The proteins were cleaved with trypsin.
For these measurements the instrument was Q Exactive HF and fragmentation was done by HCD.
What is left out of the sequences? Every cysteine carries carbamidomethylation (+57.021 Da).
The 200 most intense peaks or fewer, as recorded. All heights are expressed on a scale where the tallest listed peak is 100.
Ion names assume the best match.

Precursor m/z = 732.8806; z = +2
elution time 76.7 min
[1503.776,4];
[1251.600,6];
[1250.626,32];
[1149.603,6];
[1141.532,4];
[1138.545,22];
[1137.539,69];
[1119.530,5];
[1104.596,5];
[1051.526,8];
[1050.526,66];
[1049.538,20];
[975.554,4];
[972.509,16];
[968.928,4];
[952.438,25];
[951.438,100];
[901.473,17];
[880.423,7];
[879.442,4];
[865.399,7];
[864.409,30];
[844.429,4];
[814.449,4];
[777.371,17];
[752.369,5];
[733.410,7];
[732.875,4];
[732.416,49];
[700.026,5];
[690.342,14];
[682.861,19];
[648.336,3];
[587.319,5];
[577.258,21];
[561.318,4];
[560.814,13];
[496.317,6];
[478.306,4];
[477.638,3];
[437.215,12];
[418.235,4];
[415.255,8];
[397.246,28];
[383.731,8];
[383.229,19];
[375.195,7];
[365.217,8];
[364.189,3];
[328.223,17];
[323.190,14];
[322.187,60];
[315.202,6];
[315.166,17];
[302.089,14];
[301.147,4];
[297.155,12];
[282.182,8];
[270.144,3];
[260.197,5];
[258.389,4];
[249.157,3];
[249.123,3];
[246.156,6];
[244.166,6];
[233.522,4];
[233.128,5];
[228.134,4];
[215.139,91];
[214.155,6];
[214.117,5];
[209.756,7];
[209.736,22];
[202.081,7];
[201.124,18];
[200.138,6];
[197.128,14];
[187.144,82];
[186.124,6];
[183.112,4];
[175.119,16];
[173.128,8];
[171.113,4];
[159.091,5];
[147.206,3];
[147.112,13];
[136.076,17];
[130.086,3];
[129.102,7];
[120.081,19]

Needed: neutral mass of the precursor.
The value is 1463.747 Da, the product of (m/z − 1.00728) and 2.

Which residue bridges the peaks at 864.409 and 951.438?
The residue matching the gap of 87.029 is serine (S), residue mass 87.032.

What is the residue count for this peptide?
It contains 14 residues.

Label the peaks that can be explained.
173.128 -> internal-LS-28; 175.119 -> y1; 183.112 -> internal-LS-18; 187.144 -> a2; 197.128 -> b2-18; 201.124 -> internal-LS; 215.139 -> b2; 246.156 -> y2; 328.223 -> b3; 375.195 -> y3; 397.246 -> b4-18; 415.255 -> b4; 496.317 -> b5-18; 577.258 -> y5; 690.342 -> y6; 777.371 -> y7; 864.409 -> y8; 951.438 -> y9; 952.438 -> y9 M+1; 1119.530 -> y11-18; 1137.539 -> y11; 1138.545 -> y11 M+1; 1250.626 -> y12

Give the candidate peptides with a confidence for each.
TLLSVSSSLSDEAR, 0.99

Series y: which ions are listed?
y1, y2, y3, y5, y6, y7, y8, y9, y11 and y12.